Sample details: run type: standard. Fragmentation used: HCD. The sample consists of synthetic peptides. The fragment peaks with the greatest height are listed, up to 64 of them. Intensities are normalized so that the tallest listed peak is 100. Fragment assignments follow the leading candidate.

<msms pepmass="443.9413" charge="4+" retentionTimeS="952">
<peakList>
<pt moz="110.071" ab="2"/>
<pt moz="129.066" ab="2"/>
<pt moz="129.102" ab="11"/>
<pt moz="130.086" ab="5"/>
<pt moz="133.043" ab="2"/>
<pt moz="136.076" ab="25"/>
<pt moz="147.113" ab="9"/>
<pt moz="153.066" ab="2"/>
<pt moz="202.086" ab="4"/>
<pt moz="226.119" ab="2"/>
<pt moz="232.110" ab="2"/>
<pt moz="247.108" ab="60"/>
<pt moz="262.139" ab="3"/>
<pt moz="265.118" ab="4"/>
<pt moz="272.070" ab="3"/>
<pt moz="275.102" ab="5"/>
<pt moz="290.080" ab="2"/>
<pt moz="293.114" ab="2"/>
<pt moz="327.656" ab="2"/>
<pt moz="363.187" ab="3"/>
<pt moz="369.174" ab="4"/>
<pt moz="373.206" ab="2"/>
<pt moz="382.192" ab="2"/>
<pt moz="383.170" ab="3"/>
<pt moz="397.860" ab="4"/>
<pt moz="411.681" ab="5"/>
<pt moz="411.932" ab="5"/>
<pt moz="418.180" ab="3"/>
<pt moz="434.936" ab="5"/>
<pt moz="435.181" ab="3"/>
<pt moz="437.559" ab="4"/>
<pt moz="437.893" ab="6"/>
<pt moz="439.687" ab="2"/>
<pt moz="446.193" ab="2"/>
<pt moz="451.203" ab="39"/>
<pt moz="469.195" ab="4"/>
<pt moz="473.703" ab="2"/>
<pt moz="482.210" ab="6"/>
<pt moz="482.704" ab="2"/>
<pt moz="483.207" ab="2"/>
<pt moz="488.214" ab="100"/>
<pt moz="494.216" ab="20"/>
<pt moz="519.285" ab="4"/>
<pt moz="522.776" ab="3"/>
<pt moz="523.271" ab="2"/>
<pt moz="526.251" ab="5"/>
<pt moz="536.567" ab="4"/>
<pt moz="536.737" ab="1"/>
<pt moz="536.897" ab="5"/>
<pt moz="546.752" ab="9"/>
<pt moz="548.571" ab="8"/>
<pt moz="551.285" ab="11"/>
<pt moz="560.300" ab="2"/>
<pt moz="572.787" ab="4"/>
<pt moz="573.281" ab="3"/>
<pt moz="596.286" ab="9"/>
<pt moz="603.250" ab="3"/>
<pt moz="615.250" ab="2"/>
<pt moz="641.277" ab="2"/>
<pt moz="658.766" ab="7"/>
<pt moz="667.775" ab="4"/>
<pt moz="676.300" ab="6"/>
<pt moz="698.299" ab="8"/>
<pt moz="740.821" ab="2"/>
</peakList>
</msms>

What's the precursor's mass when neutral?
M = (m/z − 1.00728) × 4 = 1771.736 Da.

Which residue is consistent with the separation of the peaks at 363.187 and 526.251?
They sit 163.064 apart, and that matches tyrosine (Y) (residue mass 163.063).

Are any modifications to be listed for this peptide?
Yes, the peptide is modified: carbamidomethylation on C4.

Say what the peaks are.
147.113 -> y1; 262.139 -> y2; 363.187 -> y3; 526.251 -> y4; 641.277 -> y5; 698.299 -> y6; 418.180 -> y7++; 482.704 -> y8++; 546.752 -> y9++; 596.286 -> y10++; 397.860 -> y10+++; 676.300 -> y11++; 451.203 -> y11+++; 740.821 -> y12++; 494.216 -> y12+++; 548.571 -> y13+++; 411.681 -> y13++++; 293.114 -> b2; 129.102 -> y1-H2O; 130.086 -> y1-NH3; 473.703 -> y8-H2O++; 275.102 -> b2-H2O; 615.250 -> b10-H2O++; 265.118 -> a2; 439.687 -> precursor-NH3++++; 110.071 -> Imm-H; 133.043 -> Imm-C(cam); 136.076 -> Imm-Y; 411.932 -> y13++++ 13C

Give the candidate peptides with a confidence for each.
EYEC[+57.0215]VKEHGDYTDK, 99%